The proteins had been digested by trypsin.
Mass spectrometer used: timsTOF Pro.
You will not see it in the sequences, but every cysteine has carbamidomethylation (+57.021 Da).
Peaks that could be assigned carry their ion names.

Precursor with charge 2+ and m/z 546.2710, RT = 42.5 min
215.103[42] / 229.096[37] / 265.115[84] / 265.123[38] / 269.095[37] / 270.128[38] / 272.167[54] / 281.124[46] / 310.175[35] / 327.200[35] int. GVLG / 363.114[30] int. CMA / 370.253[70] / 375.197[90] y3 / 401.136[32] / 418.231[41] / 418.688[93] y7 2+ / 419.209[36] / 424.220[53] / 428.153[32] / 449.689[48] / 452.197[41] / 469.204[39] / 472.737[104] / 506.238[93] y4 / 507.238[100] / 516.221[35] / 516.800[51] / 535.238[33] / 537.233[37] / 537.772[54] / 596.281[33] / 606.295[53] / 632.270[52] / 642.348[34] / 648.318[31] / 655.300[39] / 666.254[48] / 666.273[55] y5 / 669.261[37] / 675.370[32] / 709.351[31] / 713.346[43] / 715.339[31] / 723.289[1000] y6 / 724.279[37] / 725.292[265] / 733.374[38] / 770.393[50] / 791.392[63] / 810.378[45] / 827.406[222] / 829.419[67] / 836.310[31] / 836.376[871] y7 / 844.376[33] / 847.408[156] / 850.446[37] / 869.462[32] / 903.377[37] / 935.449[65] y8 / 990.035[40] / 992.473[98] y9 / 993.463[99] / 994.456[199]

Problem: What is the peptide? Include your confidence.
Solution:
1) VGVLGCMAER | 99%

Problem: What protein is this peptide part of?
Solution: tRNA-2-methylthio-N(6)-dimethylallyladenosine synthase (miaB, A5FIU2), residues 98 to 107.

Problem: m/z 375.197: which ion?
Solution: Ion y3 is the peak at m/z 375.197: the last 3 residues (AER), charge 1+.